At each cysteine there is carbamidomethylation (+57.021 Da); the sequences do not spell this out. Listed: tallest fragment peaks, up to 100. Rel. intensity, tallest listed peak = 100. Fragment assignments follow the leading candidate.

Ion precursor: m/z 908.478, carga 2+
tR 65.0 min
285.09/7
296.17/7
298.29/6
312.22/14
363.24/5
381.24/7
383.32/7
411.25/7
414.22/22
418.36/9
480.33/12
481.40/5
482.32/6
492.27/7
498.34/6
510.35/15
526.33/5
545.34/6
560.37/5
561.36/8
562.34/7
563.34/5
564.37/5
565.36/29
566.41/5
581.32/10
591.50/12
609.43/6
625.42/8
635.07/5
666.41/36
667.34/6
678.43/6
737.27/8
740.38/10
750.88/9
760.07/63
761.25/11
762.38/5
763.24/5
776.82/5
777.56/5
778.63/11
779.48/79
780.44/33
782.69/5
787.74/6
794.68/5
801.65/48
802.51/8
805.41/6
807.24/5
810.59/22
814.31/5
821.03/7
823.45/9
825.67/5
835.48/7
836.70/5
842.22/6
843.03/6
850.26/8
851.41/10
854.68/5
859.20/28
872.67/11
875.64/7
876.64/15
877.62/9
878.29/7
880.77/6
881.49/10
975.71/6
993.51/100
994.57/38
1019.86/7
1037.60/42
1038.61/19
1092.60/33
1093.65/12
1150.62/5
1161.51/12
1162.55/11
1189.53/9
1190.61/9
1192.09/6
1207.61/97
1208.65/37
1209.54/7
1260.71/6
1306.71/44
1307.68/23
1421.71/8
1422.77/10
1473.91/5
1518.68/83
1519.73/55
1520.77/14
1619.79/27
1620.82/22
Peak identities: 298.29 = b3; 418.36 = y4; 482.32 = a5; 492.27 = b5-H2O; 510.35 = b5; 565.36 = y5; 566.41 = y5 13C; 581.32 = a6; 609.43 = b6; 666.41 = y6; 667.34 = y6 13C; 750.88 = y14-H2O++; 760.07 = y14++; 779.48 = y7; 780.44 = y7 13C; 801.65 = y15-H2O++; 805.41 = b8-H2O; 810.59 = y15++; 823.45 = b8; 859.20 = y16++; 993.51 = y9; 994.57 = y9 13C; 1037.60 = b10; 1038.61 = b10 13C; 1092.60 = y10; 1093.65 = y10 13C; 1150.62 = b11; 1207.61 = y11; 1208.65 = y11 13C; 1306.71 = y12; 1307.68 = y12 13C; 1421.71 = y13; 1518.68 = y14; 1519.73 = y14 13C; 1619.79 = y15; 1620.82 = y15 13C
Peptide call: VPTPDVS[Formyl]VVDLTFTAAR
Probability correct: 90%
Mods: formylation on S7; Formula: C81H130N20O27; Share of listed intensity explained: 69%; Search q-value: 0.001

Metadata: This one is from Trypanosoma cruzi Dm28c. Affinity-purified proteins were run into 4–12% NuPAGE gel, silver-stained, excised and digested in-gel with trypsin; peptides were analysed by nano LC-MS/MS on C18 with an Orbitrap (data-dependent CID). Experimental condition: strain: Dm28c; treatment: pull-down bait TcSub2. The peptides come from proteins digested with trypsin. Spectrometer: LTQ Orbitrap XL ETD. MS2 resolution: low (0.5 m/z tolerance).